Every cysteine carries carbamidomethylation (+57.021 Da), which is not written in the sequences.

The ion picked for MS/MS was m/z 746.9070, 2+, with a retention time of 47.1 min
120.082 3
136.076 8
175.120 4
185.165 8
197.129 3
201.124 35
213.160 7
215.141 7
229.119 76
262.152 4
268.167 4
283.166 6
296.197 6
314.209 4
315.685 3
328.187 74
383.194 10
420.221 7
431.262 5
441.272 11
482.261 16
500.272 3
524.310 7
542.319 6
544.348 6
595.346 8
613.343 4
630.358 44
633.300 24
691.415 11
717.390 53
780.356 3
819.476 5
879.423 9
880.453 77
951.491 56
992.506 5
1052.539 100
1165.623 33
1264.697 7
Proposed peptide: DIVITAYSPLGTSR
Match confidence: 99%
Formula: C66H109N17O22; Calculated monoisotopic mass: 1491.7933 Da; Share of listed intensity explained: 85%; Cleavages seen: 10 of 13; Measured neutral mass: 1491.799 Da; Order not fixed by the main ion series: D1-I2, P9-L10, G11-T12
Ion assignments: y1 (175.120) | y2 (262.152) | y4 (420.221) | y6 (630.358) | y7 (717.390) | y8 (880.453) | y9 (951.491) | y10 (1052.539) | y11 (1165.623) | y12 (1264.697) | b2 (229.119) | b3 (328.187) | b4 (441.272) | b5 (542.319) | b5-H2O (524.310) | b6-H2O (595.346) | a2 (201.124) | IV-CO internal (185.165) | IT-H2O internal (197.129) | IV internal (213.160) | IT internal (215.141) | PLG internal (268.167) | VIT-H2O internal (296.197) | VIT internal (314.209) | imm(Y) (136.076)

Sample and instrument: Species of origin: Homo sapiens. Fragmented using HCD.